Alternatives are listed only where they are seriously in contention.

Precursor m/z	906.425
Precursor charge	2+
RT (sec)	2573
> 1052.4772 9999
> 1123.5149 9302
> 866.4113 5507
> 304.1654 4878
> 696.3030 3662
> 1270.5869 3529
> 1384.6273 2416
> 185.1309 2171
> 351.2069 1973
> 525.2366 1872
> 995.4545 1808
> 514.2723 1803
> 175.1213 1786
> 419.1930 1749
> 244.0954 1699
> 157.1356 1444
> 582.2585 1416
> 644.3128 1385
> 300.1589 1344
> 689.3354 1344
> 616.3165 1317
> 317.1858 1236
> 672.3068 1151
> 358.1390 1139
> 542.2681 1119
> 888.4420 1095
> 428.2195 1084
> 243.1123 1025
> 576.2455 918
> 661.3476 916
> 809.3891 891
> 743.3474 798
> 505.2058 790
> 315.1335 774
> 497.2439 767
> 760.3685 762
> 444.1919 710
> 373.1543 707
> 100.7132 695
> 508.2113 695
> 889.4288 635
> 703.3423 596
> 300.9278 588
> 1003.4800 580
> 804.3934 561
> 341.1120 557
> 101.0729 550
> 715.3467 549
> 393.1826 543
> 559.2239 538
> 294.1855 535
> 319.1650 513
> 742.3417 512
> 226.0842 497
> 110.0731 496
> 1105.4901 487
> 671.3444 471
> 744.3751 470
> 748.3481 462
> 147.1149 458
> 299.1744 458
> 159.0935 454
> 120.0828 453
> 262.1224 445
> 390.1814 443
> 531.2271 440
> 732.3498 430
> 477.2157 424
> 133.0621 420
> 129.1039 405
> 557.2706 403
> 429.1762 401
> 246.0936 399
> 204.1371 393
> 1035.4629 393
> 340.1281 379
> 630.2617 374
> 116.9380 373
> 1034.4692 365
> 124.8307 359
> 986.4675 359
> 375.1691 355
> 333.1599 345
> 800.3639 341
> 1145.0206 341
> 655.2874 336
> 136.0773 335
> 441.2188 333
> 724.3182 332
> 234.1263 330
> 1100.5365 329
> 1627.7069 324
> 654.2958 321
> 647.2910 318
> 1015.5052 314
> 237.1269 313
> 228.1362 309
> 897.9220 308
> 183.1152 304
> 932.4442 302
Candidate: LADQNFAGEGINYDER [99%]
Formula: C77H114N22O29
Monoisotopic mass: 1810.8122 Da
Intensity explained: 66%
Bond coverage: 14 of 15
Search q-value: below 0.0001
Residues the ladder does not order: L1-A2
Annotated peaks: 175.1213 is y1 | 304.1654 is y2 | 419.1930 is y3 | 582.2585 is y4 | 696.3030 is y5 | 809.3891 is y6 | 866.4113 is y7 | 995.4545 is y8 | 1052.4772 is y9 | 1123.5149 is y10 | 1270.5869 is y11 | 1384.6273 is y12 | 1627.7069 is y14 | 185.1309 is b2 | 300.1589 is b3 | 428.2195 is b4 | 542.2681 is b5 | 689.3354 is b6 | 760.3685 is b7 | 1034.4692 is y9-H2O | 525.2366 is b5-NH3 | 672.3068 is b6-NH3 | 743.3474 is b7-NH3 | 800.3639 is b8-NH3 | 157.1356 is a2 | 228.1362 is internal IN | 234.1263 is internal NF-CO | 243.1123 is internal QN | 244.0954 is internal DQ | 262.1224 is internal NF | 315.1335 is internal ADQ | 333.1599 is internal NFA | 358.1390 is internal DQN | 390.1814 is internal QNF | 429.1762 is internal ADQN | 101.0729 is imm(Q) | 120.0828 is imm(F) | 136.0773 is imm(Y)

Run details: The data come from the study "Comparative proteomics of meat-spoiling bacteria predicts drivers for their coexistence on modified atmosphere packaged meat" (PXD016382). Conditions of this sample: material: bacterial cells; medium: meat simulation medium; time: exponential growth phase. Digestion was done with trypsin. Precursors were fragmented using HCD; instrument: Q Exactive HF-X.